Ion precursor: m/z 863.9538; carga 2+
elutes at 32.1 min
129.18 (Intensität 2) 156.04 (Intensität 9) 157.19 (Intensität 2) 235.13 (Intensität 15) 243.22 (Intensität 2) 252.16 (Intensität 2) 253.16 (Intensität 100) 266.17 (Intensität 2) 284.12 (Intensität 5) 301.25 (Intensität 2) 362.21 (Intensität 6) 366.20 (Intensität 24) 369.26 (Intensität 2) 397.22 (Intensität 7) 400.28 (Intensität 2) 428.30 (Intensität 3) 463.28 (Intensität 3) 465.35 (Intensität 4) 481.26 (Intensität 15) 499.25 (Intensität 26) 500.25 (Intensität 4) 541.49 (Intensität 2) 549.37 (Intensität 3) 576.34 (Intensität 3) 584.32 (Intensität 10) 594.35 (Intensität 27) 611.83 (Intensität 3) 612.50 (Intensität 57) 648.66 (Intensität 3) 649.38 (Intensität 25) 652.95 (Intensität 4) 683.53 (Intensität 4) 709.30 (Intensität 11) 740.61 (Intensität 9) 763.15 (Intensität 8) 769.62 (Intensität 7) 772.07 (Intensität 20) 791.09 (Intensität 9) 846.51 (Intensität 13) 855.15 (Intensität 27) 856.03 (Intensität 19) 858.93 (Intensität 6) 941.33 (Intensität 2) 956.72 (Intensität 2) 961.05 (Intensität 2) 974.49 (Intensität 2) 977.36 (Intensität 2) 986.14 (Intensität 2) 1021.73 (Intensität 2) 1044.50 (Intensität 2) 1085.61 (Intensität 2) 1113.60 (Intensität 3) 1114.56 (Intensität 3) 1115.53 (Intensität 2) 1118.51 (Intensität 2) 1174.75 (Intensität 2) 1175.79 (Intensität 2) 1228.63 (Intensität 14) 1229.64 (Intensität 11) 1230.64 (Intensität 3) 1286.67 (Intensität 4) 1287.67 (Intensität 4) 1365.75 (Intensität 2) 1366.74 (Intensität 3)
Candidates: {"IAPNGRPFFIDHNTK": "99%"}
Formula: C79H119N23O21 | Calculated mass: 1725.8951 Da | Precursor error: -1.2 ppm | Bond coverage: 7 of 14 | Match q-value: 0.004
Explained peaks: 129.18 = y1-18, 362.21 = y3, 481.26 = y4-18, 499.25 = y4, 500.25 = y4 isotope, 709.30 = y6-18, 740.61 = b13^2, 772.07 = y13^2, 791.09 = b14^2, 855.15 = precursor-18^2, 1085.61 = a10, 1113.60 = b10, 1118.51 = y9, 1228.63 = b11, 1229.64 = b11 isotope, 1365.75 = b12

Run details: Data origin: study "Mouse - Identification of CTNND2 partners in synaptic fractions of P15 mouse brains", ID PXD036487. The sample originates from Mus musculus. Sample conditions: strain: Swiss; material: brain synaptic membrane fraction; time: postnatal day 15. The protease used was trypsin. Precursors were fragmented using HCD; instrument: Orbitrap Fusion. Low-resolution MS/MS; allow 0.5 m/z on fragment masses.